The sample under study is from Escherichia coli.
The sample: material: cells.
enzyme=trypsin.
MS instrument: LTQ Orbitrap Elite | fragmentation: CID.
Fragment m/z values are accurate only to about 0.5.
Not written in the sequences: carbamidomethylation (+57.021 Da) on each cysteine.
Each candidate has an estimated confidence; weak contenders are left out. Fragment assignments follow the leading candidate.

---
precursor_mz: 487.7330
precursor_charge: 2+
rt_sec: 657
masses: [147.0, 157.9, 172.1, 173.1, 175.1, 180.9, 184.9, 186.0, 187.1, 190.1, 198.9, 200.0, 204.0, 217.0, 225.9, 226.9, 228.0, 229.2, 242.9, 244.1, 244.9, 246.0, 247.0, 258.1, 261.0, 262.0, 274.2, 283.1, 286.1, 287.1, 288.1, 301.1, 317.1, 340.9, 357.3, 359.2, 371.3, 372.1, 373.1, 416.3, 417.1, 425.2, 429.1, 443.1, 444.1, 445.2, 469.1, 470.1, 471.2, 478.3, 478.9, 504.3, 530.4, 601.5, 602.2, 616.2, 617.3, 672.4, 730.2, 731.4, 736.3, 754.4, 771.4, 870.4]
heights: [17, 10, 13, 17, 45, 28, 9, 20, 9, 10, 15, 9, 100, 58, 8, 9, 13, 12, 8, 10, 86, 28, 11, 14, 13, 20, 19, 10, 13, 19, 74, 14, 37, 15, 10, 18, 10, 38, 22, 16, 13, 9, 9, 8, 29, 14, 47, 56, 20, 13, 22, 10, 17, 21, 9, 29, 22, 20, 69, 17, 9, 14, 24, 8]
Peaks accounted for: y1+ 147.0; y2+ 204.0; y3+ 317.1; y4+ 445.2; y6+ 616.2; y7+ 730.2; b2+ 244.9; y2-H2O+ 186.0; b2-H2O+ 226.9; b3-H2O+ 340.9; a2+ 217.0; y7+ isotope 731.4
Suggested sequence: DENGNQIGK (very high)
Calculated monoisotopic mass: 973.4465 Da
Precursor error: +5.1 ppm
Matched intensity: 33%
Taxon: Escherichia coli
Precursor neutral mass: 973.451 Da
Residues whose order the peaks leave open: D1-E2, G4-N5